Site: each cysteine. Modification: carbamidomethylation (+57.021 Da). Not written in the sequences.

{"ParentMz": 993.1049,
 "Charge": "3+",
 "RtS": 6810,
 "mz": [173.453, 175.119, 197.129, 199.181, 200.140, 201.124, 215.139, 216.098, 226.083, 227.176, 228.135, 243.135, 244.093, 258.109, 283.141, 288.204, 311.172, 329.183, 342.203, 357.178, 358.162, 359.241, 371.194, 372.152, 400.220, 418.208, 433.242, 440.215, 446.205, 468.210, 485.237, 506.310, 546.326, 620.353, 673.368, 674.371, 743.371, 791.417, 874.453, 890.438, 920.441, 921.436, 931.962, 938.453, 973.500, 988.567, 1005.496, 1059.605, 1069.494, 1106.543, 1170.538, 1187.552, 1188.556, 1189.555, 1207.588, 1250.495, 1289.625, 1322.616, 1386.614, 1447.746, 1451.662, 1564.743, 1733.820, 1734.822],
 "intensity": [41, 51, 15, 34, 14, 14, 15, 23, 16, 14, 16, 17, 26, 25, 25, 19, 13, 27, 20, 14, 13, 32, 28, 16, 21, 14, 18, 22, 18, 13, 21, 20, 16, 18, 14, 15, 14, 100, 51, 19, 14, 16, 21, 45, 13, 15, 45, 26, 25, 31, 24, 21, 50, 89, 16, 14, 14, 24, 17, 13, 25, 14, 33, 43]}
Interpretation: GGDGSENSLSSGMAVLEDTTMM(ox)GNNFAIR
Confidence: fairly confident, 90%
Mods: oxidation on M22 | Molecular formula: C119H193N35O48S3 | Monoisotopic mass: 2976.2899 Da | Error: +1.0 ppm | Bond coverage: 11 of 28 | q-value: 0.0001 | Precursor neutral mass: 2976.293 Da
Marked peaks:
175.119,y1
288.204,y2
359.241,y3
506.310,y4
620.353,y5
791.417,y7
938.453,y8
1069.494,y9
1170.538,y10
1386.614,y12
1250.495,b14
874.453,y8-CH4SO
1005.496,y9-CH4SO
1106.543,y10-CH4SO
1207.588,y11-CH4SO
1322.616,y12-CH4SO
1451.662,y13-CH4SO
1564.743,y14-CH4SO
342.203,int(VLE)
358.162,int(LED)

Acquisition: The sample was obtained from Fusobacterium nucleatum subsp. nucleatum ATCC 23726. Conditions of this sample: strain: ATCC 23726; material: cells; genome: NZ_CP028109.1. The proteins had been digested by trypsin. Setup: Orbitrap Fusion, HCD.